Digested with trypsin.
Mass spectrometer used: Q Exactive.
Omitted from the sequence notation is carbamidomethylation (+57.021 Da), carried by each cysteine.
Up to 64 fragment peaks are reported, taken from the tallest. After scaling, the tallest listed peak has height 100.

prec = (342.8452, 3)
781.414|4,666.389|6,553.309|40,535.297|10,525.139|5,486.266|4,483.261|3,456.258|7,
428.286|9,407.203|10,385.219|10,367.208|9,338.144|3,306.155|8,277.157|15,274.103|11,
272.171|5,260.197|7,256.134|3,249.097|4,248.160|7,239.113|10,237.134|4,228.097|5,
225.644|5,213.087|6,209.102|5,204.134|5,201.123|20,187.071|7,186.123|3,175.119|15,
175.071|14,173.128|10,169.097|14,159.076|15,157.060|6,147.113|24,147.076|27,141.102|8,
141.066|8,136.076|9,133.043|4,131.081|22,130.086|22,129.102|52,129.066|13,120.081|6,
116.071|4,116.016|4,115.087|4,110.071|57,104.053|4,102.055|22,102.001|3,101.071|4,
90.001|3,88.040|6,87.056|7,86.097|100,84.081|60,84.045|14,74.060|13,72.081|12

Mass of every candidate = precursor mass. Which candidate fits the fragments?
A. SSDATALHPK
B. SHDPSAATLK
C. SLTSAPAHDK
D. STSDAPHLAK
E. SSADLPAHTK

Option E. Ion types: b and y; matched: 4 for A, 3 for B, 3 for C, 2 for D and 10 for E.

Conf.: 0.99
What each peak is: {"y1+": 147.113, "y1++": 74.060, "y2+": 248.160, "y3+": 385.219, "y4+": 456.258, "y5+": 553.309, "y5++": 277.157, "y6+": 666.389, "y7+": 781.414, "b2+": 175.071, "y1-H2O+": 129.102, "y1-NH3+": 130.086, "y2-NH3++": 116.071, "y3-H2O+": 367.208, "y5-H2O+": 535.297, "b2-H2O+": 157.060, "b3-H2O+": 228.097, "a2+": 147.076, "int SA-CO": 131.081, "int SA-H2O": 141.066, "int PA-CO": 141.102, "int SA": 159.076, "int PA": 169.097, "int AD": 187.071, "int AH": 209.102, "int HT": 239.113, "int SAD": 274.103, "int PAH": 306.155, "int PAHT": 407.203, "Imm-K-NH3": 84.081, "Imm-L/I": 86.097, "Imm-D": 88.040, "Imm-H": 110.071}